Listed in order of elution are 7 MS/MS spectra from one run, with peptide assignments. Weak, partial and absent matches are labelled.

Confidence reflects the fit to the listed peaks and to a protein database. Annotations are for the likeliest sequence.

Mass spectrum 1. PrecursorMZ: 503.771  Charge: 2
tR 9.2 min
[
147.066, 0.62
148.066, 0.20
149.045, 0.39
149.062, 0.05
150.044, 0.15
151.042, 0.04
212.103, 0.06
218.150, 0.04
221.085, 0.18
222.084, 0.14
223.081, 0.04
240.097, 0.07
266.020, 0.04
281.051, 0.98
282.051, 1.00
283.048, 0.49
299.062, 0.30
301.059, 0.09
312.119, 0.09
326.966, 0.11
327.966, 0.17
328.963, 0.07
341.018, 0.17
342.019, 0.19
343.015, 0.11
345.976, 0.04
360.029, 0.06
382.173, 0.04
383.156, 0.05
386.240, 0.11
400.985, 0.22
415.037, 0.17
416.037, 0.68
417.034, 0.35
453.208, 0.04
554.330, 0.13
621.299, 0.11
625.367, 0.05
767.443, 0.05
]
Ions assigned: b2-H2O 222.084; y6 554.330; b7 621.299; y4 386.240; b2 240.097; a2 212.103; y7 625.367; y9 767.443; b5 453.208; b4 382.173; y2 218.150
Likeliest peptide: QE[Dehydrated]AAAPAPAAK
Assignment confidence: possible, 40%
Not ruled out: none of these [possible, 60%]

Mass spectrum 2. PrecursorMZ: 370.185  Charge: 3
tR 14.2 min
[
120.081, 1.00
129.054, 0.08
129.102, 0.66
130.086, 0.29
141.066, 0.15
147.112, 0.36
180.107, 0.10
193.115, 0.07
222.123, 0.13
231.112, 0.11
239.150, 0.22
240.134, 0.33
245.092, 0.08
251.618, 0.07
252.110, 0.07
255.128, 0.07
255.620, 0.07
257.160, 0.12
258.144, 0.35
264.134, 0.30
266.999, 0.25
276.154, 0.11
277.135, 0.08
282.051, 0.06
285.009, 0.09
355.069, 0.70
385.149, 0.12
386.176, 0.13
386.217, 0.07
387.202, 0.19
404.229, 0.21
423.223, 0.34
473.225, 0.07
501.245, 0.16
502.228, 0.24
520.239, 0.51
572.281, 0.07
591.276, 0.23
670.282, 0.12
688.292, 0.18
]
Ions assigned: b2-H2O^2 120.081; y1-H2O 129.102; y4 520.239; y1 147.112; y2-H2O 258.144; y3 423.223; b2-NH3 240.134; y1-NH3 130.086; y4-H2O 502.228; y5 591.276; b2-H2O 239.150; b3 404.229; b3-NH3 387.202; y6-NH3 688.292; b4-NH3 501.245; b2 257.160; y2 276.154; N[Ammonia-loss]F internal 245.092; b3-H2O 386.217; b5-NH3 572.281; y4-NH3^2 252.110; y4-H2O^2 251.618
Likeliest peptide: KQFNAN[Ammonia-loss]FEK
Assignment confidence: likely, 70%
Not ruled out: none of these [unlikely, 30%]

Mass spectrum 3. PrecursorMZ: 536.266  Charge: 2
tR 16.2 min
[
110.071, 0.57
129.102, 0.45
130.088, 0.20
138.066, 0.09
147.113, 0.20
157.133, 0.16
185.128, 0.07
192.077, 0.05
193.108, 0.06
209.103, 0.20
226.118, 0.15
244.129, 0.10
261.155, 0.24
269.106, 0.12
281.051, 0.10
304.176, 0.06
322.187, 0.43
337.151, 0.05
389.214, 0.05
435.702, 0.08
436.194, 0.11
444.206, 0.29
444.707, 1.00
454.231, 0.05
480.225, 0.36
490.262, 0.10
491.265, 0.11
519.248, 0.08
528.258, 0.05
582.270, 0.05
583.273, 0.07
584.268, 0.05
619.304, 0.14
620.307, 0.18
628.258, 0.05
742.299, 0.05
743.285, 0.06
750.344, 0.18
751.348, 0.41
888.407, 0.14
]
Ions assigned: immonium H 110.071; y1-H2O 129.102; b3 322.187; y7^2 444.206; y2 261.155; AH internal 209.103; y1-NH3 130.088; y1 147.113; y6 750.344; a2 157.133; y5 619.304; HM internal 269.106; y2-NH3 244.129; y4 490.262; b2 185.128; b3-H2O 304.176; b5 582.270; y3 389.214
Likeliest peptide: LAHMETQNK
Assignment confidence: confident, 99%
Bonds covered: 7 of 8
Protein match: Periplasmic chaperone Spy (spy, Q8XDZ4)
Cleavage: one end was not made by the enzyme

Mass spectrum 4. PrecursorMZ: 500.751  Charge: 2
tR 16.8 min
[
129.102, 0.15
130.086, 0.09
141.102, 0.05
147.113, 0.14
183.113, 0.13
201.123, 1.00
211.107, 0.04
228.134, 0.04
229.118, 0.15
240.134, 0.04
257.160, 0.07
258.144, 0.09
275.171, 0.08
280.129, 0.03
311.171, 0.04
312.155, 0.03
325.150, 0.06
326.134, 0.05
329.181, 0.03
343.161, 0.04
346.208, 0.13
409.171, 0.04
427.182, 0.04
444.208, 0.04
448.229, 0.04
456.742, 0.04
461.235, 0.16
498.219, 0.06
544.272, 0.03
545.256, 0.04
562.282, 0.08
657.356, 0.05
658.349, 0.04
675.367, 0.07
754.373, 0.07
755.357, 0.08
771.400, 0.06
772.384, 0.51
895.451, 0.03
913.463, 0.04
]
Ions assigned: a2 201.123; y7 772.384; y4 461.235; b2 229.118; y1-H2O 129.102; y1 147.113; y3 346.208; y2-NH3 258.144; y1-NH3 130.086; y5 562.282; y7-NH3 755.357; y2 275.171; y7-H2O 754.373; y6 675.367; y2-H2O 257.160; b3 326.134; y6-H2O 657.356; y5-NH3 545.256; N[Ammonia-loss]LTD internal 427.182; b2-H2O 211.107; y4-NH3 444.208; N[Ammonia-loss]LT internal 312.155; y3-NH3 329.181; y5-H2O 544.272
Likeliest peptide: DLN[Ammonia-loss]LTDAQK
Assignment confidence: likely, 75%
Not ruled out: none of these [unlikely, 25%]

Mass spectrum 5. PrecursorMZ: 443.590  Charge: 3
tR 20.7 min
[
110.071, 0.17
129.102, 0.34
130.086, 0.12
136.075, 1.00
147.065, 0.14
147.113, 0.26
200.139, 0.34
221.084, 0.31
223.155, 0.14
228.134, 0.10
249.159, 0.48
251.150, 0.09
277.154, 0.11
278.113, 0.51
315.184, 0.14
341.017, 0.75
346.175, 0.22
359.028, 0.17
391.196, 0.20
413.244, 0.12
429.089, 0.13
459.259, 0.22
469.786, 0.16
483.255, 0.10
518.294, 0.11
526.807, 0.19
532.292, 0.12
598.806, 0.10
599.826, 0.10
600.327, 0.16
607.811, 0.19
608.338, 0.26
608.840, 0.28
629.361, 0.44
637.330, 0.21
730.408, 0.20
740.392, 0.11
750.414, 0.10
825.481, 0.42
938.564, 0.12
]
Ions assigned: no assignments
Likeliest peptide: none found

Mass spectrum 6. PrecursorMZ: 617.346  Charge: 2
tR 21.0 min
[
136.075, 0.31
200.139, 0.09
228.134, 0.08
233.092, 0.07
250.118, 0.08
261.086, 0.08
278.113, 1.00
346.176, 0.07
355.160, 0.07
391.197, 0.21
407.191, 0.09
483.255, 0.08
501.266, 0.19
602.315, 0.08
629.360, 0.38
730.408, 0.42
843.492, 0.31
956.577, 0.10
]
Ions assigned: b2 278.113; y6 730.408; y5 629.360; immonium Y 136.075; y7 843.492; b3 391.197; y8 956.577; NI-CO internal 200.139; a2 250.118; b2-NH3 261.086; PEQK internal 483.255; NI internal 228.134; PEQ internal 355.160
Likeliest peptide: YNILTPEQKK
Assignment confidence: probable, 90%
Bonds covered: 4 of 9
Protein match: Periplasmic chaperone Spy (spy, Q8XDZ4)
Cleavage: one end was not made by the enzyme

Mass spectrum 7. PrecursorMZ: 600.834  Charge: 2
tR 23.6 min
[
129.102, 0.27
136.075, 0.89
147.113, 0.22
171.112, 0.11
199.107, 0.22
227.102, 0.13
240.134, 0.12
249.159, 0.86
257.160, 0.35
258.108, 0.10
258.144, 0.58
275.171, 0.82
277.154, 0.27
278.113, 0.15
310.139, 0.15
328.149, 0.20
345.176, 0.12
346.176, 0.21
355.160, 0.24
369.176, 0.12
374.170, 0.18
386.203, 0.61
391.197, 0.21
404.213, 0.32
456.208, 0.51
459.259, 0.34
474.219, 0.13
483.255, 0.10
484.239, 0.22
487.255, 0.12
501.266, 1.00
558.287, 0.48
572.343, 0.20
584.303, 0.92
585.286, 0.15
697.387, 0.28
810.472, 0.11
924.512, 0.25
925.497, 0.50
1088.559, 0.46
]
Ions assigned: y4 501.266; y5 584.303; immonium Y 136.075; a2 249.159; y2 275.171; y3-H2O 386.203; y2-NH3 258.144; y2-H2O 257.160; y3 404.213; y6 697.387; b2 277.154; y1-H2O 129.102; y8 924.512; PEQ internal 355.160; y1 147.113; PE-CO internal 199.107; y4-NH3 484.239; b3 391.197; b3-NH3 374.170; T[Dehydrated]PE internal 310.139; YN internal 278.113; PE internal 227.102; b4-NH3 487.255; y7 810.472; EQ internal 258.108; y4-H2O 483.255
Likeliest peptide: IYNILT[Dehydrated]PEQK
Assignment confidence: probable, 90%
Bonds covered: 8 of 9
Protein match: Periplasmic chaperone Spy (spy, Q8XDZ4)

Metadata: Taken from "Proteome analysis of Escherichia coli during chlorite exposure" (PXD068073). The origin of the sample is Escherichia coli. Peptides were generated by digestion with trypsin. Spectra from Orbitrap Astral.